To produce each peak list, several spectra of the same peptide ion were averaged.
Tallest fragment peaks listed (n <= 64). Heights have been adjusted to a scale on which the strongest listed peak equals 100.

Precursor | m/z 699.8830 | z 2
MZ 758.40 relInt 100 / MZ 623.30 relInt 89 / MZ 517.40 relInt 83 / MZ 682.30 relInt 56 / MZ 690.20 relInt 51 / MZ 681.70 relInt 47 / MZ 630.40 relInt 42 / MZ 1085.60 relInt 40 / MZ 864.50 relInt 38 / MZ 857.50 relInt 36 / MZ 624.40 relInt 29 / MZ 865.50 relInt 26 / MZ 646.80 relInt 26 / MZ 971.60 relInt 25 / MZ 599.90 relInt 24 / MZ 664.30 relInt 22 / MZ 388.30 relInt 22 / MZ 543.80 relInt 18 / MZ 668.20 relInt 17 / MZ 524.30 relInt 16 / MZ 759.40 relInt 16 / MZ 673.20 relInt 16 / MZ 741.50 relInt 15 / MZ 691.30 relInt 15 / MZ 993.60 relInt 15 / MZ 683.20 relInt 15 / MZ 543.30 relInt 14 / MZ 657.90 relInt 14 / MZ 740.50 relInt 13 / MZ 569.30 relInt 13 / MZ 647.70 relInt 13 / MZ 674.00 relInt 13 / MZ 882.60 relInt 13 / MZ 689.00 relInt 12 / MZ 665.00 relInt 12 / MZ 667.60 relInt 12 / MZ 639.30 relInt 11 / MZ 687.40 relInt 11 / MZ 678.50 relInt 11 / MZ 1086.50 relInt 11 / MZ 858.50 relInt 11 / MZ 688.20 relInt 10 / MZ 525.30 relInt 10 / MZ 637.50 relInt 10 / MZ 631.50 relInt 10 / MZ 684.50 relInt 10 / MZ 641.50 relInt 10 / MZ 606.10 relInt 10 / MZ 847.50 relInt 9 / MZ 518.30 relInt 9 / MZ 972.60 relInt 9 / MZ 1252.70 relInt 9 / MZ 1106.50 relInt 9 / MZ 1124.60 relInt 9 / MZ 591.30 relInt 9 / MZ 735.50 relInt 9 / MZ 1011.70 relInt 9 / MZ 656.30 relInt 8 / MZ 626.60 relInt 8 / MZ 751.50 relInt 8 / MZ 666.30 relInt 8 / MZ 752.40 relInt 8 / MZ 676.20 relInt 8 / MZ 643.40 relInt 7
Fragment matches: 388.30 (y3 +LQK), 517.40 (y4 +E), 630.40 (y5 +I), 758.40 (y6 +Q), 857.50 (y7 +V), 971.60 (y8 +N), 1085.60 (y9 +N), 543.30 (y9²⁺), 599.90 (y10²⁺ +I), 882.60 (b8), 1124.60 (b10 +EL), 1252.70 (b11 +Q), 524.30 (b5-H2O), 623.30 (b6-H2O), 864.50 (b8-H2O), 993.60 (b9-H2O), 1106.50 (b10-H2O), 518.30 (y4 13C), 624.40 (b6-H2O 13C), 631.50 (y5 13C), 759.40 (y6 13C), 858.50 (y7 13C), 972.60 (y8 13C), 1086.50 (y9 13C)
Top candidate: EAINNVQIELQK (secure)
Formula: C60H103N17O21
Calculated mass: 1397.7514 Da
Taxon: Schizosaccharomyces pombe
Stretches of unproven order: E1-A2

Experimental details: Taxon: Schizosaccharomyces pombe. Which fragmentation method? CID. Expect fragment mass errors of up to 0.5 m/z.